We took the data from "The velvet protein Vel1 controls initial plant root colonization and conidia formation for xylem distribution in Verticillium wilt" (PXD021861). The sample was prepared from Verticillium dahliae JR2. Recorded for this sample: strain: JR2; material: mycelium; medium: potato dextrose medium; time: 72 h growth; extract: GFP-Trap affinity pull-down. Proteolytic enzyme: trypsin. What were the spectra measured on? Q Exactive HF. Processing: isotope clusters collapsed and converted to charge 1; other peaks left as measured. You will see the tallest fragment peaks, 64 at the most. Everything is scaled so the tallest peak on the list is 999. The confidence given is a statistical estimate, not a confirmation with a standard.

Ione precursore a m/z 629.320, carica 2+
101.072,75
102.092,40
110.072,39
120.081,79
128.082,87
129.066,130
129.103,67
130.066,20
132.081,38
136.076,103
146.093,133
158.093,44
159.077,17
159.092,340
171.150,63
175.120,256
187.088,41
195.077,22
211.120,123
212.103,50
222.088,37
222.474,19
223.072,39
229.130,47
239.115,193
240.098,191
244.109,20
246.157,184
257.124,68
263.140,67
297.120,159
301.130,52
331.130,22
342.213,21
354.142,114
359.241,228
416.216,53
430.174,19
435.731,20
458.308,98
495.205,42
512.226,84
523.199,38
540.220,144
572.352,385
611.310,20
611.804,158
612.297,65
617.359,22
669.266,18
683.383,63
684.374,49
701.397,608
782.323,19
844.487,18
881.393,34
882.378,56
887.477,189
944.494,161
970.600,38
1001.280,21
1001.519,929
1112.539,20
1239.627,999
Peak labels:
y1	175.120
y2	246.157
y3	359.241
y4	458.308
y5	572.352
y6	701.397
y7	887.477
y8	944.494
y9	1001.519
b2	257.124
y1-NH3	158.093
y3-NH3	342.213
y6-H2O	683.383
y6-NH3	684.374
y7-NH3++	435.731
b2-H2O	239.115
b2-NH3	240.098
b3-NH3	297.120
b4-NH3	354.142
b5-NH3	540.220
b6-NH3	669.266
b7-H2O	782.323
b8-H2O	881.393
b8-NH3	882.378
a1	101.072
a2	229.130
internal GW	244.109
internal GGW	301.130
internal WEN	430.174
imm(W)	159.092
Candidates, best first: {"QQGGWENVLAR": "99%"}
Intensity explained: 63%
Bond coverage: 9 of 10
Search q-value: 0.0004
Observed mass: 1256.625 Da
Order taken from the database: none